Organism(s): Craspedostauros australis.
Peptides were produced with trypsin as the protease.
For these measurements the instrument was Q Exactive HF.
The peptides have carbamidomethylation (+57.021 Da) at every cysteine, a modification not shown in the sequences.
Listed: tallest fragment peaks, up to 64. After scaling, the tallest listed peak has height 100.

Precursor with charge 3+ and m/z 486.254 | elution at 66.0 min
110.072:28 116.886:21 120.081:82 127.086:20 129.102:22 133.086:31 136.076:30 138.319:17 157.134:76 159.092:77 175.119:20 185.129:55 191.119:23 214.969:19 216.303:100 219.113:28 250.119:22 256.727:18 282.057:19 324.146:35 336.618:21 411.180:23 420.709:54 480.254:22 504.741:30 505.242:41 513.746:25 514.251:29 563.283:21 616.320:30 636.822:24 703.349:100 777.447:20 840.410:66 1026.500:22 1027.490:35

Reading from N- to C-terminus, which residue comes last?
R, that is, arginine.

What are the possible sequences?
{"IAFVWHSWSAPR": "99%"}

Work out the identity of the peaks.
110.072 → H immonium
120.081 → F immonium
157.134 → a2
159.092 → W immonium
175.119 → y1
185.129 → b2
191.119 → int. AF-28
219.113 → int. AF
324.146 → int. WH
411.180 → int. WHS
420.709 → y7^2+
480.254 → parent-18^3+
504.741 → y8-18^2+
505.242 → y8-17^2+
513.746 → y8^2+
514.251 → y8^2+ isotope
563.283 → y9^2+
616.320 → y5
636.822 → y10^2+
703.349 → y6
840.410 → y7
1026.500 → y8

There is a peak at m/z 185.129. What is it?
m/z 185.129 corresponds to b2, i.e. the first 2 residues (IA), charge 1+.